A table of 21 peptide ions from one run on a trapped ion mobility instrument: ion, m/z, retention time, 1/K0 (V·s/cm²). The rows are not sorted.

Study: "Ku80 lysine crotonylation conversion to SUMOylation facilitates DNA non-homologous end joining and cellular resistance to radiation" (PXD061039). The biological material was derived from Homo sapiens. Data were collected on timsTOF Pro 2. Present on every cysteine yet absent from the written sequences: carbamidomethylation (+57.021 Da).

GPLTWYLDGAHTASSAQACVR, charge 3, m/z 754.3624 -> 1/K0 0.903, RT 46.7 min
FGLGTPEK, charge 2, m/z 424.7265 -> 1/K0 0.784, RT 14.9 min
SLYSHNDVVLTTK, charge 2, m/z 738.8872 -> 1/K0 1.045, RT 18.5 min
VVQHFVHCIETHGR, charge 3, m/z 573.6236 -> 1/K0 0.842, RT 8.3 min
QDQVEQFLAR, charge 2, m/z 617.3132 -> 1/K0 0.912, RT 32.3 min
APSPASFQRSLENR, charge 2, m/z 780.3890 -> 1/K0 1.020, RT 28.0 min
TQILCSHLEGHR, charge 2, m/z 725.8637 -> 1/K0 1.020, RT 7.9 min
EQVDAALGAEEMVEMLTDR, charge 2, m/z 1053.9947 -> 1/K0 1.208, RT 82.1 min
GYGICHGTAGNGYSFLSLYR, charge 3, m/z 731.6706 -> 1/K0 0.905, RT 56.9 min
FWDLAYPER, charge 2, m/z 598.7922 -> 1/K0 0.913, RT 49.6 min
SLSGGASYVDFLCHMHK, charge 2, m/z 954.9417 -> 1/K0 1.226, RT 43.8 min
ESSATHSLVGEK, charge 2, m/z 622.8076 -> 1/K0 0.943, RT 3.6 min
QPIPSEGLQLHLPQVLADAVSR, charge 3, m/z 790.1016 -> 1/K0 0.962, RT 74.3 min
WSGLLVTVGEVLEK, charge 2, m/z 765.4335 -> 1/K0 1.036, RT 78.9 min
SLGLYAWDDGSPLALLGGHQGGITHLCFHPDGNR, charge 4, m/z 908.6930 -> 1/K0 1.116, RT 75.8 min
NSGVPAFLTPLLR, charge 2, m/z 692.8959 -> 1/K0 0.973, RT 74.1 min
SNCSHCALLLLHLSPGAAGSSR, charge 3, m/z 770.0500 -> 1/K0 1.016, RT 38.4 min
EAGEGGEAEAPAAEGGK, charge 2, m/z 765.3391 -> 1/K0 0.982, RT 6.1 min
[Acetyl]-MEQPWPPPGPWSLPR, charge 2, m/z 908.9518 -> 1/K0 1.125, RT 81.4 min
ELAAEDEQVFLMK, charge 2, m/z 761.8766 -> 1/K0 1.050, RT 49.2 min
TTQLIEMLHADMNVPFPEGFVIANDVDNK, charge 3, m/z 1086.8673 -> 1/K0 1.102, RT 83.3 min